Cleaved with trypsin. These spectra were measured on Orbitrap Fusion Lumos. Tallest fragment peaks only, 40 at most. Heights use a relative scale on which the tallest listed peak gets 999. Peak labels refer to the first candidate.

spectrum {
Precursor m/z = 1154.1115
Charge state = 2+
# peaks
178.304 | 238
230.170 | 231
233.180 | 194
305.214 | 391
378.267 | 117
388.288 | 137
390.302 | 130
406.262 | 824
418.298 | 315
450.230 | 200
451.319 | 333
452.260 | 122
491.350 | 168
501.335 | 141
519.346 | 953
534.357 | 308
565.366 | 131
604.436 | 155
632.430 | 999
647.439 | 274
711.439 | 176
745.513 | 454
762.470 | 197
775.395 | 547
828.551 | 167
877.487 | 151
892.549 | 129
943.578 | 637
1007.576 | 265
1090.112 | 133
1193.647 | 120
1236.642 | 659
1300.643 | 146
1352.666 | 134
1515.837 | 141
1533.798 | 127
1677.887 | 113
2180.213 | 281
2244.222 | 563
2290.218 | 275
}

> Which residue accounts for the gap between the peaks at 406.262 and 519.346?
The two peaks differ by 113.084; this matches leucine or isoleucine (L/I), residue mass 113.084.

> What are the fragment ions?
{"y(1)": 451.319, "y(3)": 711.439, "y(8)": 1300.643, "b(1)": 406.262, "b(2)": 519.346, "b(3)": 632.430, "b(4)": 745.513, "b(5)": 892.549, "b(6)": 1007.576, "y(2)-CH4SO": 534.357, "y(3)-CH4SO": 647.439, "y(4)-CH4SO": 762.470, "y(8)-CH4SO": 1236.642, "b(2)-H2O": 501.335, "b(5)-CH4SO": 828.551, "b(6)-CH4SO": 943.578, "a(1)": 378.267, "a(2)": 491.350, "a(3)": 604.436, "whole tag": 305.214}

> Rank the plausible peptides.
[+304.2071]-TIILM[+15.9949]DPFDDDLM[+15.9949]K[+304.2071] [confident, 99%]

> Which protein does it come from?
Long-chain-fatty-acid--CoA ligase 5 (Acsl5, Q8JZR0), residues 208 to 221.

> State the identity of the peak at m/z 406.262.
At m/z 406.262 the ion is b(1), which denotes the first residue (T), charge 1+.

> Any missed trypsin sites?
Count: 0.

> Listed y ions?
y1, y3 and y8.